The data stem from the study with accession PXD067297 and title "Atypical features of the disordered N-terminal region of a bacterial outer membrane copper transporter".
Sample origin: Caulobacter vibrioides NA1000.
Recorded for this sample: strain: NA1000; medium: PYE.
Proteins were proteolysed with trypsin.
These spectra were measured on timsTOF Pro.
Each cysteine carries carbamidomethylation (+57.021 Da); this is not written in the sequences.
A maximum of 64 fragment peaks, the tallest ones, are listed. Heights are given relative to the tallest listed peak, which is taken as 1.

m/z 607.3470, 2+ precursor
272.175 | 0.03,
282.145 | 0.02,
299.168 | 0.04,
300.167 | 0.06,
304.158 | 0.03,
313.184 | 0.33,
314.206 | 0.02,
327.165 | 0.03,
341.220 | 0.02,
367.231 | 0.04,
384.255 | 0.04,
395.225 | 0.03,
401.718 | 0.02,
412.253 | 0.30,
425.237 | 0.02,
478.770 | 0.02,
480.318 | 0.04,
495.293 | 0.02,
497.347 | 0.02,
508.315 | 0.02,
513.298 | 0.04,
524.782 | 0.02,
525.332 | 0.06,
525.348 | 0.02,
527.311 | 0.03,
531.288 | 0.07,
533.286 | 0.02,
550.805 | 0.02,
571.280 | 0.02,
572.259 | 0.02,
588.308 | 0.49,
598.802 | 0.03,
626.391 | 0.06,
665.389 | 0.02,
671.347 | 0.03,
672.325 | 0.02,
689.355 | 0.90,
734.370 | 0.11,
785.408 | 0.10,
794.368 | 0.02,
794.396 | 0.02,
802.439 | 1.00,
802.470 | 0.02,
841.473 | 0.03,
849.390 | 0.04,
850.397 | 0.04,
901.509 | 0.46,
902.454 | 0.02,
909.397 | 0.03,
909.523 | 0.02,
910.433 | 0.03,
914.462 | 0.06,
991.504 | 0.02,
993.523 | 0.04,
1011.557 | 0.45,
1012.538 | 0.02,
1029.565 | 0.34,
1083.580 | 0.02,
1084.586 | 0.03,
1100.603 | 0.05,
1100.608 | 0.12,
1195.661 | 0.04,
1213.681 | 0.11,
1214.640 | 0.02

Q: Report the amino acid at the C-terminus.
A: That is arginine (R).

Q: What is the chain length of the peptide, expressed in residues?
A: Length: 11 residues.

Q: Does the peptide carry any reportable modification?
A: Nope.

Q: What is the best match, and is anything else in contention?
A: IAQVITGNLER, confident, 99%

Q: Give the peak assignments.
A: int(AQV) = 299.17; y2 = 304.16; b3 = 313.18; int(VIT) = 314.21; int(QVI) = 341.22; b4-NH3 = 395.23; y7++ = 401.72; b4 = 412.25; b5-NH3 = 508.32; b5 = 525.33; y4 = 531.29; y10++ = 550.81; y5-NH3 = 571.28; y5 = 588.31; b6 = 626.39; b7-H2O = 665.39; y6-H2O = 671.35; y6-NH3 = 672.33; y6 = 689.36; y7-NH3 = 785.41; y7 = 802.44; y8 = 901.51; y9-H2O = 1011.56; y9-NH3 = 1012.54; y9 = 1029.57; y10-NH3 = 1083.58; y10 = 1100.61; precursor = 1213.68

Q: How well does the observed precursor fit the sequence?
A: Error in ppm: -2.6 (calculated m/z 607.3486).